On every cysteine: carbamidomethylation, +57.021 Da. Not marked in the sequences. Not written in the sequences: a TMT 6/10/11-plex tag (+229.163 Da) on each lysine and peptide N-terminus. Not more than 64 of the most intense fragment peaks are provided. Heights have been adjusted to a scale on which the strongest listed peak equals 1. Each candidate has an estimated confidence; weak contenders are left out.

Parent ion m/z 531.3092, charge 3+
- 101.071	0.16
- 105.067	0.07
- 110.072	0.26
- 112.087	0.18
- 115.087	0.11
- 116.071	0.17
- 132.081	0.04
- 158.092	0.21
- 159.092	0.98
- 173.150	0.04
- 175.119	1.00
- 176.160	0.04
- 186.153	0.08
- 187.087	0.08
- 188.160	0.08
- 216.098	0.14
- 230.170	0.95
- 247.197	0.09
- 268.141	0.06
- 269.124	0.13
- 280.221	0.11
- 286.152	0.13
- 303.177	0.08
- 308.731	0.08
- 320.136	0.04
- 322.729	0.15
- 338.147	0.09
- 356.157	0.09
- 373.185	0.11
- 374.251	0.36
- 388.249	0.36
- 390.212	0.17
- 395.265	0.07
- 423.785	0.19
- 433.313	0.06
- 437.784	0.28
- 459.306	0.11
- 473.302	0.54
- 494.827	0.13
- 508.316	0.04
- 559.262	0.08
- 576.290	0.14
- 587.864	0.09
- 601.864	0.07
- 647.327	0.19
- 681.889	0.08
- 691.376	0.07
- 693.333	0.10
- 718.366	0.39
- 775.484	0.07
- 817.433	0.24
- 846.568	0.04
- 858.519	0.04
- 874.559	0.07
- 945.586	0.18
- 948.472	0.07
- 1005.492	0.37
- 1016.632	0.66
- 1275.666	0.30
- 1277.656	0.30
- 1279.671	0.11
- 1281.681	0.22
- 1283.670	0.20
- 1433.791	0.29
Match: KGMVAAWSQR, firm
Molecular formula: C65[13C]8H120N18[15N]2O17S
Theoretical neutral mass: 1590.9070 Da
Error: -0.8 ppm
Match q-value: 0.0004
Ions assigned: [(101.07, "Imm-Q"), (112.09, "Imm-R-NH3"), (158.09, "y1-NH3"), (159.09, "Imm-W"), (175.12, "y1"), (216.10, "int(SQ)"), (230.17, "cleaved tag"), (286.15, "y2-NH3"), (303.18, "y2"), (322.73, "b2++"), (373.19, "y3-NH3"), (388.25, "b3++"), (390.21, "y3"), (437.78, "b4++"), (473.30, "b5++"), (559.26, "y4-NH3"), (576.29, "y4"), (601.86, "b7++"), (647.33, "y5"), (718.37, "y6"), (775.48, "b3"), (817.43, "y7"), (846.57, "a4"), (874.56, "b4"), (945.59, "b5"), (948.47, "y8"), (1005.49, "y9"), (1016.63, "b6")]

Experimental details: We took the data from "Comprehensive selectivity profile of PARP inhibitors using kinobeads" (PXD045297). The sample comes from Homo sapiens. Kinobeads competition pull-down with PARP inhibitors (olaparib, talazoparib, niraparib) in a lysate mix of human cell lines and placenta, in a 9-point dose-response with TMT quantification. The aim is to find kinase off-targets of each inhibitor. Experimental condition: material: lysate mix of HEK293, K-562, HepG2 cells and placenta; method: kinobeads pull-down, TMT labelled. The sample was digested using trypsin.